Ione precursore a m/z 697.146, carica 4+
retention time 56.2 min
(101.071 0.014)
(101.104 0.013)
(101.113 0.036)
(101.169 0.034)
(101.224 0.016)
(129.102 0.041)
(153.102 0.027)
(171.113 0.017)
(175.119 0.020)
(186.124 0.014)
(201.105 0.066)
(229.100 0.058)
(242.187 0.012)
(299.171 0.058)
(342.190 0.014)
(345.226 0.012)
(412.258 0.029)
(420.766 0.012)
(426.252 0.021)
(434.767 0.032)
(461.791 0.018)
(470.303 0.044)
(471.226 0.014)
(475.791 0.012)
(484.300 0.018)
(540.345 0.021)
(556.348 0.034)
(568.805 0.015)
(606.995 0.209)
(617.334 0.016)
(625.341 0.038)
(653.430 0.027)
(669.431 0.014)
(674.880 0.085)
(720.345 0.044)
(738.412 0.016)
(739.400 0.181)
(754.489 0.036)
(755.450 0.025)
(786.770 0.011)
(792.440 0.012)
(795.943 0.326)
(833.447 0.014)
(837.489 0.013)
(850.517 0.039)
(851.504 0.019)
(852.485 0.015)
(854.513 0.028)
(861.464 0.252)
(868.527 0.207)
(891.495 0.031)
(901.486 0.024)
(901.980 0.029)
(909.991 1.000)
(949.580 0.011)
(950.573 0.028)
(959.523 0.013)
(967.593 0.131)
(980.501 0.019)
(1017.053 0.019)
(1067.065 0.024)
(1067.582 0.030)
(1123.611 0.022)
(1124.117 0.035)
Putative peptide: IGQLKLTNVPMLEVLRFICSNAGLR (firm)
Mods: none
Elemental formula: C124H213N35O33S2
Monoisotopic mass: 2784.5506 Da
Cleavages seen: 20 of 24
Protein match: Type II and III secretion system protein (Amuc_1098, B2UR39)
Protein positions: 377-401
Species: Akkermansia muciniphila
Order not shown by the fragments: F17-I18, S20-A22, G23-L24
Labelled peaks:
- Q immonium, 101.071
- b(2)-H2O, 153.102
- b(2), 171.113
- y(1), 175.119
- int(PM-CO), 201.105
- int(PM), 229.100
- int(LK), 242.187
- b(3), 299.171
- y(3), 345.226
- b(4), 412.258
- b(8)-NH3²⁺, 426.252
- b(8)²⁺, 434.767
- int(PMLE), 471.226
- b(9)-NH3²⁺, 475.791
- b(9)²⁺, 484.300
- b(5), 540.345
- y(10)²⁺, 568.805
- y(16)³⁺, 606.995
- y(6), 617.334
- y(11)²⁺, 625.341
- b(6), 653.430
- y(12)²⁺, 674.880
- y(7), 720.345
- y(13)²⁺, 739.400
- b(7), 754.489
- y(14)²⁺, 795.943
- b(8)-H2O, 850.517
- b(8)-NH3, 851.504
- y(15)²⁺, 861.464
- b(8), 868.527
- y(24)³⁺, 891.495
- y(16)-NH3²⁺, 901.486
- y(16)-NH3²⁺+i, 901.980
- y(16)²⁺, 909.991
- b(9)-H2O, 949.580
- b(9)-NH3, 950.573
- y(17)²⁺, 959.523
- b(9), 967.593
- y(9), 980.501
- y(19)²⁺, 1067.065
- y(20)²⁺, 1123.611
- y(20)²⁺+i, 1124.117

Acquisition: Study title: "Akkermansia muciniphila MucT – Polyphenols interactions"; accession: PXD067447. This sample is of Akkermansia muciniphila ATCC BAA-835 origin. The digesting enzyme was trypsin. Mass spectrometer Orbitrap Exploris 480, fragmentation HCD.